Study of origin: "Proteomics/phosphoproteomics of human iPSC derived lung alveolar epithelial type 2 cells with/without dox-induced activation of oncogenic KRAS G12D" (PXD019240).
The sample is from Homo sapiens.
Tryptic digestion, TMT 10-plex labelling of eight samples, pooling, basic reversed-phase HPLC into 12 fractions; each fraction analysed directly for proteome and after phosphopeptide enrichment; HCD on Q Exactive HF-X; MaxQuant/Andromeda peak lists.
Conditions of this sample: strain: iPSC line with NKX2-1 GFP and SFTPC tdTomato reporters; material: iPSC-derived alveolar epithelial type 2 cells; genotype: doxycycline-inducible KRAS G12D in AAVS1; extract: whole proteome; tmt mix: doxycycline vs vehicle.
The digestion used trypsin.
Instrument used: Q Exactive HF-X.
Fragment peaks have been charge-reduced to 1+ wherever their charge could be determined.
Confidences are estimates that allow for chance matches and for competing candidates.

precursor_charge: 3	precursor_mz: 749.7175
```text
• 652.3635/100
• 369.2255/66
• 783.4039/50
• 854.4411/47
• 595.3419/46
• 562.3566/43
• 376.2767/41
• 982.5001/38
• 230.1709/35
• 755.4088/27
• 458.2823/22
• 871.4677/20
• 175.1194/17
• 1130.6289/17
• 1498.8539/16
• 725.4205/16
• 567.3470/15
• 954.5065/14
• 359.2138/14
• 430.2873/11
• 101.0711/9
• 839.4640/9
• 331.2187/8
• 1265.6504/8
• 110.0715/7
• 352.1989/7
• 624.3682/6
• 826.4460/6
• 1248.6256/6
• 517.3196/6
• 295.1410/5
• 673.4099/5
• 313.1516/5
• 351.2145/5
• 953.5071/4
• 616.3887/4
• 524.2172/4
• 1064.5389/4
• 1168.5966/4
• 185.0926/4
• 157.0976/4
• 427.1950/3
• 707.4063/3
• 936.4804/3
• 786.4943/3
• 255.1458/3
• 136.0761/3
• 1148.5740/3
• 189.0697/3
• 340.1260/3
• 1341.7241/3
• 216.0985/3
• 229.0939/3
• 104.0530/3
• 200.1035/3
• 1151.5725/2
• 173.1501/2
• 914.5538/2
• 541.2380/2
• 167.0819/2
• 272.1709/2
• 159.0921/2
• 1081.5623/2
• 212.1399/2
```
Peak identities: [(101.0711, "imm(Q)"), (104.0530, "imm(M)"), (110.0715, "imm(H)"), (136.0761, "imm(Y)"), (157.0976, "internal-PS-CO"), (159.0921, "imm(W)"), (167.0819, "internal-PS-H2O"), (185.0926, "internal-PS"), (189.0697, "internal-GM"), (200.1035, "internal-AQ"), (216.0985, "internal-SQ"), (229.0939, "internal-NN"), (230.1709, "tag ion"), (295.1410, "internal-QPS-H2O"), (313.1516, "internal-QPS"), (331.2187, "a1+"), (359.2138, "b1+"), (376.2767, "y1+"), (427.1950, "internal-PSQN"), (430.2873, "a2+"), (458.2823, "b2+"), (541.2380, "internal-PSQNN"), (562.3566, "y2+"), (567.3470, "a3+"), (595.3419, "b3+"), (624.3682, "a4+"), (652.3635, "b4+"), (707.4063, "y3-H2O+"), (725.4205, "y3+"), (755.4088, "a5+"), (783.4039, "b5+"), (826.4460, "a6+"), (839.4640, "y4+"), (854.4411, "b6+"), (936.4804, "y5-NH3+"), (953.5071, "y5+"), (954.5065, "a7+"), (982.5001, "b7+"), (1064.5389, "y6-NH3+"), (1081.5623, "y6+"), (1148.5740, "b9-H2O+"), (1151.5725, "y7-NH3+"), (1168.5966, "y7+"), (1248.6256, "y8-NH3+"), (1265.6504, "y8+")]
Likeliest peptide: [+229.1629]-EVHGMAQPSQNNYWK[+229.1629]
Chance of being right: 0.99
Other candidates: none
Formula: C94[13C]8H153N25[15N]2O28S
Monoisotopic mass: 2246.1308 Da
Precursor error: -0.1 ppm
Backbone bonds with an ion: 14 of 14
Protein's organism: Homo sapiens
Order not fixed by the main ion series: none